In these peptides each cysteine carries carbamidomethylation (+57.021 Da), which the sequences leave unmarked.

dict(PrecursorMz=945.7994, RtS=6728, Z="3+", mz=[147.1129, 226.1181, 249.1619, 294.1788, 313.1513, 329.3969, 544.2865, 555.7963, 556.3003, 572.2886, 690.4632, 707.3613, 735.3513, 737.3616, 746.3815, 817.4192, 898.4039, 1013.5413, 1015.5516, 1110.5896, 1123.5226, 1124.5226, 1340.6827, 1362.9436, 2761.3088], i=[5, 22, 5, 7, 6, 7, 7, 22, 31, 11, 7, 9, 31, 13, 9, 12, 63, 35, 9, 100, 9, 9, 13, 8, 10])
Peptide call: SVTHFYYPQSTQATNPPVAWADLNK 90%
Error: +3.5 ppm | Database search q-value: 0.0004 | From protein: Uncharacterized protein (Bd2766, Q6MJK9) | Position in protein: 182-206 | Order taken from the database: S1-F5, P8-Q9, S10-N15, P17-V18, W20-N24
Identified fragments:
147.1129  y1
226.1181  internal-PQ
294.1788  internal-PPV
313.1513  internal-PQS
544.2865  a5
555.7963  y10²⁺
572.2886  b5
735.3513  b6
746.3815  y6
817.4192  y7
898.4039  b7
1013.5413  y9
1110.5896  y10
1123.5226  b9
1124.5226  b9 isotope

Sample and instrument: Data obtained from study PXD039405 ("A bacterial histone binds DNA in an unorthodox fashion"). Sample conditions: organism: Bdellovibrio bacteriovorus; material: cells; extract: whole cell extract; method: Q Exactive, HCD, 120 min gradient. Cleavage enzyme: trypsin. Which fragmentation method? HCD.